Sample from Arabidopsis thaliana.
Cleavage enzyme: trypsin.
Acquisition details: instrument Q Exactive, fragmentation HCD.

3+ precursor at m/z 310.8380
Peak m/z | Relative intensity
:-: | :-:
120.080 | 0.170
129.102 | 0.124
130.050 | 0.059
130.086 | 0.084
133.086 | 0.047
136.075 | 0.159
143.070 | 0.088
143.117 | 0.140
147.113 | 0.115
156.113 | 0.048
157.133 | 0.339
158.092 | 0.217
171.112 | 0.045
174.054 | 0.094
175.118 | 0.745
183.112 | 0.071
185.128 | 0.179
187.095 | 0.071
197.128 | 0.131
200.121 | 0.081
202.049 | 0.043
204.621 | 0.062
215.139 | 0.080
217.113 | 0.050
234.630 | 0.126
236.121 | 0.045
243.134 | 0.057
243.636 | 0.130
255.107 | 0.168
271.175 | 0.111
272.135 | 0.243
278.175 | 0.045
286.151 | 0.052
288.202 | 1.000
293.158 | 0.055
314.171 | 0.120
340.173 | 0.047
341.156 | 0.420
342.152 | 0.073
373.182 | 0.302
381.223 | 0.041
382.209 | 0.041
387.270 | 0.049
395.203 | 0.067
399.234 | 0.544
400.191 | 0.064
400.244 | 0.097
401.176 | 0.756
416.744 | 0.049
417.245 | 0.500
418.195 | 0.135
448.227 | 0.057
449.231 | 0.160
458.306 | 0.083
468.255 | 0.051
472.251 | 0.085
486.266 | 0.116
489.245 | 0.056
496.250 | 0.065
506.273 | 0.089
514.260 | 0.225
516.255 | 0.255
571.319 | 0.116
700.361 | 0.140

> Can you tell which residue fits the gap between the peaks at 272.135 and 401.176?
A difference of 129.041 is observed; it matches glutamate (E), residue mass 129.043.

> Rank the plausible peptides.
#1 DREIELR (0.95)

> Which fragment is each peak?
- 175.118: y1
- 288.202: y2
- 417.245: y3
- 272.135: b2
- 401.176: b3
- 514.260: b4
- 158.092: y1-NH3
- 271.175: y2-NH3
- 399.234: y3-H2O
- 200.121: y3-H2O++
- 255.107: b2-NH3
- 496.250: b4-H2O
- 373.182: a3
- 486.266: a4
- 215.139: EI-CO internal
- 243.134: EI internal
- 286.151: RE internal

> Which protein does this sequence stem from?
Chaperone protein ClpC1, chloroplastic (CLPC1, Q9FI56), residues 538 to 544; it is shared, with other genes numbering 1.

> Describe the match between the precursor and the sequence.
The error is -0.9 ppm, given a calculated m/z of 310.8383.